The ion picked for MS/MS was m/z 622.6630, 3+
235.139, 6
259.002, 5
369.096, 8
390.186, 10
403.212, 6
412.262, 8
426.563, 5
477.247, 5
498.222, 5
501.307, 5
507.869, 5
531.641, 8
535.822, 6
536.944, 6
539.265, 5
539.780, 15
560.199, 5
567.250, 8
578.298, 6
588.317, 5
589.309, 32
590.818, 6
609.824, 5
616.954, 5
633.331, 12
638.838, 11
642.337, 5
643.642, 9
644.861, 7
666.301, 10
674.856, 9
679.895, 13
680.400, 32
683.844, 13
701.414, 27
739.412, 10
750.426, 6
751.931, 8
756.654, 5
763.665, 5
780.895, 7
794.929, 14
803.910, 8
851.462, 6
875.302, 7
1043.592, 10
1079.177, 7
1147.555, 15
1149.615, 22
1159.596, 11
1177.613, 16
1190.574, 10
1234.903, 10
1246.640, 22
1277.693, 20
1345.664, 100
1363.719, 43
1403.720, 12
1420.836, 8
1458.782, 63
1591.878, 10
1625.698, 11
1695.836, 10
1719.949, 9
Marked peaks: y3+ +IEE = 390.19; b6+ = 680.40; b10++ = 539.78; b11+ +V = 1177.61; b11++ = 589.31; b12++ +V = 638.84; b13+ +S = 1363.72; b4-H2O+ = 412.26; b11-H2O+ = 1159.60; b14-H2O+ = 1458.78; b16-NH3++ = 851.46; a11+ = 1149.62
Peptide candidates:
- STKLHLPADDVVSIIEE: 90%
Mods: none
Elemental formula: C82H136N20O29
Theoretical neutral mass: 1864.9782 Da
Share of listed intensity explained: 33%
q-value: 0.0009
From protein: Neurosecretory protein VGF (Vgf, Q0VGU4)
Residues: 463-479
Organism: Mus musculus
Observed mass: 1864.967 Da
Residues the ladder does not order: S1-L6, P7-D10, I15-E17

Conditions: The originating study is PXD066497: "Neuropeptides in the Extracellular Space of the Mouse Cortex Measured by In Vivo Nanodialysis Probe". Organism(s): Mus musculus. Digestion enzyme: none used. Analysis was carried out on timsTOF Pro.